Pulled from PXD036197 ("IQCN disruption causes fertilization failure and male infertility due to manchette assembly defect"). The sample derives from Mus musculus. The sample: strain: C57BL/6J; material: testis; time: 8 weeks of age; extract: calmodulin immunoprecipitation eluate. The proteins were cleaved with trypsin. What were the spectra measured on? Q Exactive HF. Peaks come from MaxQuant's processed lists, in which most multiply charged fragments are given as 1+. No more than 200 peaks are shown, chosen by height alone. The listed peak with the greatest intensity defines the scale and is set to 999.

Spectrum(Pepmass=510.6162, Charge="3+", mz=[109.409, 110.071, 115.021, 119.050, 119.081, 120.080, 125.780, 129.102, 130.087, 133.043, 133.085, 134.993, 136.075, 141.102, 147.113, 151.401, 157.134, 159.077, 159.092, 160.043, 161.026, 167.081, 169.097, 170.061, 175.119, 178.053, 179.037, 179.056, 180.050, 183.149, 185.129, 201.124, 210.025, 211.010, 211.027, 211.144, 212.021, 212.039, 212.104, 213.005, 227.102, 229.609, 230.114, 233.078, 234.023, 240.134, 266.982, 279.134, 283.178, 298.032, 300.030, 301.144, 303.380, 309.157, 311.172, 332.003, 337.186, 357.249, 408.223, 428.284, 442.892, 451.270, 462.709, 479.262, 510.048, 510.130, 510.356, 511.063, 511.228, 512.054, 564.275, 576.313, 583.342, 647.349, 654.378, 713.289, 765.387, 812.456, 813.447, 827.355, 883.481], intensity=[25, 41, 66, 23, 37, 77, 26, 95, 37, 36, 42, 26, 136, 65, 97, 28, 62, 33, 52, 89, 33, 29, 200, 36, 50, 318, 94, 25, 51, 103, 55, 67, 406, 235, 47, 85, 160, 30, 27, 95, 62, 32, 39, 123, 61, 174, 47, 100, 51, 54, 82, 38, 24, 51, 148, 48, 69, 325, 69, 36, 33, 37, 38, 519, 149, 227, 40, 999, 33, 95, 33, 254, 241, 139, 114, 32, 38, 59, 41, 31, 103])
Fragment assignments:
m/z 129.102: y1-H2O
m/z 130.087: y1-NH3
m/z 141.102: a2
m/z 147.113: y1
m/z 169.097: b2
m/z 212.104: internal AAS-H2O
m/z 230.114: internal AAS
m/z 240.134: b3
m/z 283.178: a4
m/z 311.172: b4
m/z 337.186: internal APAP
m/z 357.249: y3
m/z 408.223: b5
m/z 479.262: b6
m/z 576.313: b7
m/z 583.342: y5
m/z 647.349: b8
m/z 654.378: y6
m/z 812.456: y8
m/z 883.481: y9
Assignment: PAAAPAPAASAAPEPLK (firm, 99%)
Mods: none
Precursor mass error: +1.2 ppm
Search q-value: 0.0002
Taxon: Mus musculus